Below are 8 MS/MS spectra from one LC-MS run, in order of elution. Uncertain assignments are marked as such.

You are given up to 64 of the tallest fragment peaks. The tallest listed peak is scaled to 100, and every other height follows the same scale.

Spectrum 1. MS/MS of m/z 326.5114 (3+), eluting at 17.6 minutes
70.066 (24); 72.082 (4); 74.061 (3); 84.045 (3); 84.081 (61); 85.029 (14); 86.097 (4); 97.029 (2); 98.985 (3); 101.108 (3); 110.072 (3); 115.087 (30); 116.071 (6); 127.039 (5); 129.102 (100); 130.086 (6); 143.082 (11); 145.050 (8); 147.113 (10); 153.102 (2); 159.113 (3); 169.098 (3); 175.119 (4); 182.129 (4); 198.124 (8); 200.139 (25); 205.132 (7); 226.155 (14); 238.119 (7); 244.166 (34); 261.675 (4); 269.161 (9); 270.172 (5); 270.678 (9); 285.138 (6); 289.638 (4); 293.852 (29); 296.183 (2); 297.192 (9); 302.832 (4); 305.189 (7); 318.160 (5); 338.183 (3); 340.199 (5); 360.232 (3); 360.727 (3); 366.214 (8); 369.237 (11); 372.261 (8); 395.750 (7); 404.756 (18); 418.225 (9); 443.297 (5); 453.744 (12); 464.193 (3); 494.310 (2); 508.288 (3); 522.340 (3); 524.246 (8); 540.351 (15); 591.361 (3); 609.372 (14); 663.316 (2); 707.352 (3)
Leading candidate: AAKS(ph)PAKPK (confident)
Modified residues: phosphorylation on S4 | Precursor neutral mass: 976.512 Da | Residues the ladder does not order: none
Ion assignments: imm P = 70.07, y1++ = 74.06, imm K-NH3 = 84.08, imm K = 101.11, a2 = 115.09, y1-H2O = 129.10, y1-NH3 = 130.09, b2 = 143.08, y1 = 147.11, int(PA) = 169.10, int(AK) = 200.14, y2-H2O = 226.16, y2 = 244.17, y5++ = 270.68, parent-H3PO4+++ = 293.85, int(PAK) = 297.19, y8+++ = 302.83, y6-H3PO4++ = 305.19, b4-H3PO4 = 340.20, y7-H3PO4++ = 369.24, y3 = 372.26, y8-H3PO4++ = 404.76, y7++ = 418.23, y4 = 443.30, y8++ = 453.74, int(AKS(ph)P) = 464.19, b6-H3PO4 = 508.29, y5 = 540.35, y6-H3PO4 = 609.37, y6 = 707.35

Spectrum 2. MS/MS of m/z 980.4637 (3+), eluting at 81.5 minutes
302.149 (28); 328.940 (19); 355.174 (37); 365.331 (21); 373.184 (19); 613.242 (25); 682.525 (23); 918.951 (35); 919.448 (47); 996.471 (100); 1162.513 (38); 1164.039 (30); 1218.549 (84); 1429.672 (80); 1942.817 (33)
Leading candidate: VSWIQGEGEDPC(cam)VEAVGKPGGPQNPDSK isolated at M+2 (possible)
Precursor neutral mass: 2938.369 Da (M+2 peak)
Ion assignments: b3-H2O = 355.17, b3 = 373.18, y18++ = 918.95, y18++ iso1 = 919.45, y10 = 996.47, y23++ = 1162.51

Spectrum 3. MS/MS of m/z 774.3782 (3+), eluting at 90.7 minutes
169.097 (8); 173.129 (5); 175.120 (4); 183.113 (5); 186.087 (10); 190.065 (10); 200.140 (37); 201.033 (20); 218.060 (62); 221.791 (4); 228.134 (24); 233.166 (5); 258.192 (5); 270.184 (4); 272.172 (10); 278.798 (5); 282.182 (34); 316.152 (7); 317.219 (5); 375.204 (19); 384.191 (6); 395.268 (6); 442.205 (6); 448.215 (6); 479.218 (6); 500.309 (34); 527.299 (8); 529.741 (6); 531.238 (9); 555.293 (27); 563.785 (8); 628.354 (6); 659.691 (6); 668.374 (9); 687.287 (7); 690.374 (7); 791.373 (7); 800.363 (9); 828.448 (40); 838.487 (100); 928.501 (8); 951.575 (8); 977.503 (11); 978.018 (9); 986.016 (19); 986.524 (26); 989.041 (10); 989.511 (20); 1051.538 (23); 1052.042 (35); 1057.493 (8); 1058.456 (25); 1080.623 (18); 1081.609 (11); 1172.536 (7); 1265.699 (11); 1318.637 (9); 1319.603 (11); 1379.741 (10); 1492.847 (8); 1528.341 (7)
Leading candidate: GC(cam)MDSIYLNGQELPLNNKPR isolated at M+2 (confident)
Modified residues: carbamidomethylation on C2 | Protein's organism: Mus musculus | Precursor neutral mass: 2320.113 Da (M+2 peak) | Residues the ladder does not order: G1-C2, S5-I6, Y7-L8, G10-Q11, P14-L15, N16-K18
Ion assignments: y1 = 175.12, int(GQ) = 186.09, a2 = 190.07, int(LN-CO) = 200.14, b2 = 218.06, int(LN) = 228.13, y2 = 272.17, int(DSI) = 316.15, int(DSIY) = 479.22, y5 = 628.35, y12++ = 690.37, y14++ = 828.45, y7 = 838.49, y16++ = 928.50, y8 = 951.58, y17-NH3++ = 977.50, y17++ = 986.02, y17++ iso1 = 986.52, y18++ = 1051.54, y18++ iso1 = 1052.04, y9 = 1080.62, y11 = 1265.70, y12 = 1379.74

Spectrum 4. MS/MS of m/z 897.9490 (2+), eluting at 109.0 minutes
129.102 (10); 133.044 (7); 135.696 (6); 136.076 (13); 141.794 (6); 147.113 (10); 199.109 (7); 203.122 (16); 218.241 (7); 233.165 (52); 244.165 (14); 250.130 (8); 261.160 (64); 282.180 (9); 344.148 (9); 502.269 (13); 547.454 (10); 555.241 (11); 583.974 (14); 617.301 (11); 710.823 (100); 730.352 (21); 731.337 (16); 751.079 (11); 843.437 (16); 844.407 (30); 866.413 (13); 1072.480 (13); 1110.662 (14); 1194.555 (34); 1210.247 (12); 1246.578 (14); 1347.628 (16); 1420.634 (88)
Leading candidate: FLLPEDNVC(cam)SEMLVK isolated at M+1 (probable)
Modified residues: carbamidomethylation on C9 | Protein's organism: Mus musculus | Precursor neutral mass: 1793.883 Da (M+1 peak) | Residues the ladder does not order: F1-L2, P4-E5, D6-V8, C9-V14
Ion assignments: y1-H2O = 129.10, imm C(cam) = 133.04, y1 = 147.11, a2 = 233.17, b2 = 261.16, int(PEDNV) = 555.24, y12++ = 710.82, y7 = 866.41, y10 = 1194.56, y12 = 1420.63

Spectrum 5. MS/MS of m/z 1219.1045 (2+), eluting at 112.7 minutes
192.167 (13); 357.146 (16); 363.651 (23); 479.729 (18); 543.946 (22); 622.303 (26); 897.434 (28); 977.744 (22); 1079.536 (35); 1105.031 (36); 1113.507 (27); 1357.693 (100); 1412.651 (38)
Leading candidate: QVPVLDDGSLEGITDFQGSTETK isolated at M+1 (possible)
Precursor neutral mass: 2436.194 Da (M+1 peak)
Ion assignments: y6 = 622.30, y8 = 897.43, y21++ = 1105.03, y10 = 1113.51, y13 = 1412.65

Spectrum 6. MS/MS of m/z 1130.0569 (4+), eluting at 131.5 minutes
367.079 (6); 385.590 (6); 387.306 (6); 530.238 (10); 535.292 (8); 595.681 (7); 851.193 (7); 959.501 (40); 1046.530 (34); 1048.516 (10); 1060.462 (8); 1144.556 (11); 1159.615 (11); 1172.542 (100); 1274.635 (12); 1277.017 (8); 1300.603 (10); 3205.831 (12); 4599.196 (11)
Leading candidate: ENC(cam)REEQLIPQMGVTSSGLNQVLSQQANQDISPLDSMIQR isolated at M+3 (possible)
Precursor neutral mass: 4516.198 Da (M+3 peak)
Ion assignments: b8++ = 530.24, y8 = 959.50, y9 = 1046.53, y10 = 1159.62, b9 = 1172.54, y11 = 1274.64

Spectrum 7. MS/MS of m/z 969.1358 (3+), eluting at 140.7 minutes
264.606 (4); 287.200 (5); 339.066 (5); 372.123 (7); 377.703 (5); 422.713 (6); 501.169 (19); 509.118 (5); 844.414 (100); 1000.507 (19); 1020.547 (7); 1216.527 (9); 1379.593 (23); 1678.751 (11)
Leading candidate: C(pyrocam)EVEAPDPVHVYWLLNGVPVQDTER (possible)
Precursor neutral mass: 2904.386 Da
Ion assignments: b3 = 372.12, y7++ = 422.71, b4 = 501.17, y7 = 844.41, y9 = 1000.51, b11 = 1216.53, b12 = 1379.59, b14 = 1678.75

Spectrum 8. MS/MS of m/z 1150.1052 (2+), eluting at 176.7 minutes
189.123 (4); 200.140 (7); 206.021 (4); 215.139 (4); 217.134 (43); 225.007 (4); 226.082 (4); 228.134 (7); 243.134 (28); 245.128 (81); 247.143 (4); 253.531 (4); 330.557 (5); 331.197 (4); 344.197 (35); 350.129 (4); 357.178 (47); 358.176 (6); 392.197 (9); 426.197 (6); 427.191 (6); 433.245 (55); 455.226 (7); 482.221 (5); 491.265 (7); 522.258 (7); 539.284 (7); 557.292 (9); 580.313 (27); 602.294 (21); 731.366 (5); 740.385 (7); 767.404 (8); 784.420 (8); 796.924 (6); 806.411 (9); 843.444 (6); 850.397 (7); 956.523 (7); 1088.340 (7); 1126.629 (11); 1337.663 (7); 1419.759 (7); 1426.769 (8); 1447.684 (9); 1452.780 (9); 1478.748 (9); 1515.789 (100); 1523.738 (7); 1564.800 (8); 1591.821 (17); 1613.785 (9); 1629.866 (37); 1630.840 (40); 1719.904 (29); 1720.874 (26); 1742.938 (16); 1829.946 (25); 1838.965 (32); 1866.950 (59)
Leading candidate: no confident match
Precursor neutral mass: 2298.196 Da

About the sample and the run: Sample species: Mus musculus. Recorded for this sample: strain: EMT6; tumor type: breast cancer; extract: membrane-enriched fraction. The protease here was trypsin. Fragmentation: HCD; instrument: Q Exactive.